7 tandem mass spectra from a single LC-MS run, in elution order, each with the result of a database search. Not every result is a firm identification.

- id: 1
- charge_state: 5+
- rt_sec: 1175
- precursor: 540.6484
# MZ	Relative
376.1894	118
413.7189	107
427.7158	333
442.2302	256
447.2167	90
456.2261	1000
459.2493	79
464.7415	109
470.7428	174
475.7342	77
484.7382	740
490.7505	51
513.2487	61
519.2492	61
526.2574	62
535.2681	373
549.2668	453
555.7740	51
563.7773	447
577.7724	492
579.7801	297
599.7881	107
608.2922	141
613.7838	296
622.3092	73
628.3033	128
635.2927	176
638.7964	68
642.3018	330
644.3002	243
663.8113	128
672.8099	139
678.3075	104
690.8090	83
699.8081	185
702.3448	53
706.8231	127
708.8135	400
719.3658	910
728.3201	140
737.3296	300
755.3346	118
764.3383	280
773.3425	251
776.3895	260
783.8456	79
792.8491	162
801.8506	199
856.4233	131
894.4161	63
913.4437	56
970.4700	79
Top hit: RRPGGGSGEGWEE[Carbamidomethyl]ESTNHPYHFR (very low); else RRPGGGSGEGWE[Carbamidomethyl]EESTNHPYHFR (very low); else RRPGGGSGE[Carbamidomethyl]GWEEESTNHPYHFR (very low); else [Carbamidomethyl]-RRPGGGSGEGWEEESTNHPYHFR (very low)
Too few site-determining ions to place the modification firmly.
Observed mass: 2698.206 Da
Matched peaks for the leading candidate:
m/z 456.2261: b10(2+)
m/z 719.3658: y5
m/z 549.2668: b11(2+)
m/z 427.7158: b9(2+)
m/z 737.3296: y11(2+)
m/z 579.7801: y9(2+)
m/z 613.7838: b12(2+)
m/z 644.3002: y10(2+)
m/z 801.8506: y12(2+)
m/z 635.2927: y10-H2O(2+)
m/z 792.8491: y12-H2O(2+)
m/z 728.3201: y11-H2O(2+)
m/z 856.4233: y6
m/z 706.8231: b13(2+)
m/z 447.2167: b10-H2O(2+)
m/z 459.2493: y3
m/z 970.4700: y7
m/z 622.3092: y4
m/z 894.4161: b10-NH3
m/z 702.3448: y5-NH3

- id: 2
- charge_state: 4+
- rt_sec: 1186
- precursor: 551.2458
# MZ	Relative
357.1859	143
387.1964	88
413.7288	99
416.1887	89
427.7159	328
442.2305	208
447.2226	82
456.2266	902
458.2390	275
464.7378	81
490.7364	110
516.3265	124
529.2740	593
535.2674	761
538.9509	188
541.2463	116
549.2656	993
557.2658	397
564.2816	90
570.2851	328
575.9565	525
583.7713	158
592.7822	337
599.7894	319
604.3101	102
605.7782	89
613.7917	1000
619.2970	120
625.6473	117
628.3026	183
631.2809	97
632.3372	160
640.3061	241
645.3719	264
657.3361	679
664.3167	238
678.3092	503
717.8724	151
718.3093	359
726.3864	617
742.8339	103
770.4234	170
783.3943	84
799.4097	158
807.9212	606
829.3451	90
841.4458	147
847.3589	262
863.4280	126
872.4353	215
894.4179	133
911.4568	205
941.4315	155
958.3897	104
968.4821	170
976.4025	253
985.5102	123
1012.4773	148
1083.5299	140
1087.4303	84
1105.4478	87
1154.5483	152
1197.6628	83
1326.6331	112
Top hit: RRPGGGSGEGWEEESTNHPY (fairly high)
Observed mass: 2200.954 Da
Matched peaks:
m/z 613.7917: b12(2+)
m/z 549.2656: b11(2+)
m/z 456.2266: b10(2+)
m/z 678.3092: b13(2+)
m/z 718.3093: y6
m/z 427.7159: b9(2+)
m/z 847.3589: y7
m/z 976.4025: y8
m/z 911.4568: b10
m/z 894.4179: b10-NH3
m/z 958.3897: y8-H2O
m/z 742.8339: b14(2+)
m/z 631.2809: y5
m/z 829.3451: y7-H2O
m/z 416.1887: y3
m/z 1105.4478: y9
m/z 1087.4303: y9-H2O
m/z 447.2226: b10-H2O(2+)

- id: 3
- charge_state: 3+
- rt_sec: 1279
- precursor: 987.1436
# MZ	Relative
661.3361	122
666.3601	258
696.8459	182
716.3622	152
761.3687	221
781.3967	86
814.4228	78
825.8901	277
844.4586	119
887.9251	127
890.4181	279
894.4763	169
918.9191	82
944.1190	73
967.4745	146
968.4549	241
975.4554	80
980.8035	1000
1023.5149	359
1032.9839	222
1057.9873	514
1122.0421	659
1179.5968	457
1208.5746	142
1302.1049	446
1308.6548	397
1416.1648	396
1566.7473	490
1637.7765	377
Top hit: KGGLSTGDKPGGEHAEEEGVEIDESKFR at M+1 (high)
Observed mass: 2958.409 Da (M+1 peak)
Matched peaks:
m/z 980.8035: prec-H2O(3+)
m/z 1122.0421: y20(2+)
m/z 1057.9873: y19(2+)
m/z 1566.7473: y13
m/z 1179.5968: y10
m/z 1302.1049: y24(2+)
m/z 1308.6548: y11
m/z 1637.7765: y14
m/z 1023.5149: y8
m/z 890.4181: b18(2+)
m/z 825.8901: b17(2+)
m/z 666.3601: y5
m/z 968.4549: b20(2+)
m/z 1032.9839: b21(2+)
m/z 761.3687: b16(2+)
m/z 696.8459: b15(2+)
m/z 894.4763: y7
m/z 716.3622: b8
m/z 887.9251: y15(2+)
m/z 661.3361: b14(2+)
m/z 844.4586: b9
m/z 781.3967: y6
m/z 918.9191: b19(2+)
m/z 944.1190: y27(3+)

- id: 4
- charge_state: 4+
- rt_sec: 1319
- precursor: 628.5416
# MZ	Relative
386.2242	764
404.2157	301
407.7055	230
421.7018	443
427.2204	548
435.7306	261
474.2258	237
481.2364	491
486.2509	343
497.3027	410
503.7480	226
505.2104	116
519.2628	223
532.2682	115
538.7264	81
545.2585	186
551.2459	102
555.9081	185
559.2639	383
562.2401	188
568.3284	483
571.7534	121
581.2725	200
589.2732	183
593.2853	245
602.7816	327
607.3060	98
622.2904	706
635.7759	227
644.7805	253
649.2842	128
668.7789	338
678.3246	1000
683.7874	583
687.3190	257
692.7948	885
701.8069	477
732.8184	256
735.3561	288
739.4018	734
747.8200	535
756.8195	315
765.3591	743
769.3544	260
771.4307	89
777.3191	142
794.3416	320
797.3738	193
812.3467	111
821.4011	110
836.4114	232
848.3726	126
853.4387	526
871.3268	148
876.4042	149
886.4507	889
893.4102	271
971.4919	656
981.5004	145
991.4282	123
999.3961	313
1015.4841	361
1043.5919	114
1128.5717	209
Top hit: unidentified
Observed mass: 2510.137 Da

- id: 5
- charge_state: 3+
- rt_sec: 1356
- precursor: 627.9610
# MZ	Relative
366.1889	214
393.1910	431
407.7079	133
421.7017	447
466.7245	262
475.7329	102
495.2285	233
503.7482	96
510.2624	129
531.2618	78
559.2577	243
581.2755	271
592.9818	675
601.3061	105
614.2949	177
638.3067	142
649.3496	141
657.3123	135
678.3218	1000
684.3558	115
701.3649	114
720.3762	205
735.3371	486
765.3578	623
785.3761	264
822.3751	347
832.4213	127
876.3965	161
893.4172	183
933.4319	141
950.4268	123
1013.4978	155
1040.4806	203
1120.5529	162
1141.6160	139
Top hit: unassigned
Observed mass: 1880.861 Da

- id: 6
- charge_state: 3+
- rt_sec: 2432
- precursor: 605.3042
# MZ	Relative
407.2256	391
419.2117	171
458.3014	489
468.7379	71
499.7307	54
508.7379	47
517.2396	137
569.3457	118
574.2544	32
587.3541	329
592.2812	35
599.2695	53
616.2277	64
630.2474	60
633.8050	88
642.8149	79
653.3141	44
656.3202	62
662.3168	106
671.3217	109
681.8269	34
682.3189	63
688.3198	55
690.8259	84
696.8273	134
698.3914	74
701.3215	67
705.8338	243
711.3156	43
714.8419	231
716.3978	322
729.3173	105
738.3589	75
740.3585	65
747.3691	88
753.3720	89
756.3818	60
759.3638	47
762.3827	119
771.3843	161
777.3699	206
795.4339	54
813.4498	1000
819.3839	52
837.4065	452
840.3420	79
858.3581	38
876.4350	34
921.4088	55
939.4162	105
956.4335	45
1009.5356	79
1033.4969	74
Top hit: EVLSTSFNVPEELLGR with an aluminium ion in place of three protons (+23.958 Da); the site is not settled (low)
Observed mass: 1812.891 Da
Matched peaks:
m/z 458.3014: y4
m/z 837.4065: y7
m/z 587.3541: y5
m/z 419.2117: y7(2+)
m/z 517.2396: y9-NH3(2+)
m/z 569.3457: y5-H2O
m/z 633.8050: y11-H2O(2+)
m/z 642.8149: y11(2+)
m/z 1033.4969: y9-NH3
m/z 468.7379: y8(2+)
m/z 740.3585: y6
m/z 819.3839: y7-H2O

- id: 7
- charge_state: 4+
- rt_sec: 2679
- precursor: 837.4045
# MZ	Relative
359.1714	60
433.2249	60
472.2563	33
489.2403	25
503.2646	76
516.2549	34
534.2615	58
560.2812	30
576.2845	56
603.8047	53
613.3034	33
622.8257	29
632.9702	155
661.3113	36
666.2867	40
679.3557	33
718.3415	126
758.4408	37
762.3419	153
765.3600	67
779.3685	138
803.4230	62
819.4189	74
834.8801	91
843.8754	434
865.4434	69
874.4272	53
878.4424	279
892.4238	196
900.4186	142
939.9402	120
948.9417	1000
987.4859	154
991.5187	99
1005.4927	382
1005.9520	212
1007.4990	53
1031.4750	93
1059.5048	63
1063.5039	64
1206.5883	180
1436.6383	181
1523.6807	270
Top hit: TLW[Dioxidation]TPFNLFAIDPIYSNDFGHFHEAHPK (very low)
Observed mass: 3345.589 Da
Matched peaks:
m/z 1005.4927: b8
m/z 1005.9520: y17(2+)
m/z 892.4238: b7
m/z 1206.5883: y10
m/z 987.4859: b8-H2O
m/z 718.3415: y12(2+)
m/z 939.9402: y16-NH3(2+)
m/z 834.8801: y14-NH3(2+)
m/z 865.4434: y7
m/z 1059.5048: y9
m/z 433.2249: y7(2+)
m/z 359.1714: int PFN
m/z 534.2615: b4
m/z 874.4272: b7-H2O
m/z 603.8047: y10(2+)
m/z 661.3113: y11(2+)
m/z 516.2549: b4-H2O
m/z 613.3034: b5-H2O
m/z 472.2563: int PFNL
m/z 489.2403: int DPIY

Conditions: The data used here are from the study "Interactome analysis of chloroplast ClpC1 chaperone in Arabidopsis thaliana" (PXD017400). Biological source: Arabidopsis thaliana. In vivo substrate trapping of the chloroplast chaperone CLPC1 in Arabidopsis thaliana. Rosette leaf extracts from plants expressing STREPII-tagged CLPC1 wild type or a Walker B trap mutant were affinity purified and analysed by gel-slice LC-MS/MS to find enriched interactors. Recorded for this sample: material: rosette leaf, StrepTactin affinity eluate. Protein cleavage by trypsin. Run on Q Exactive.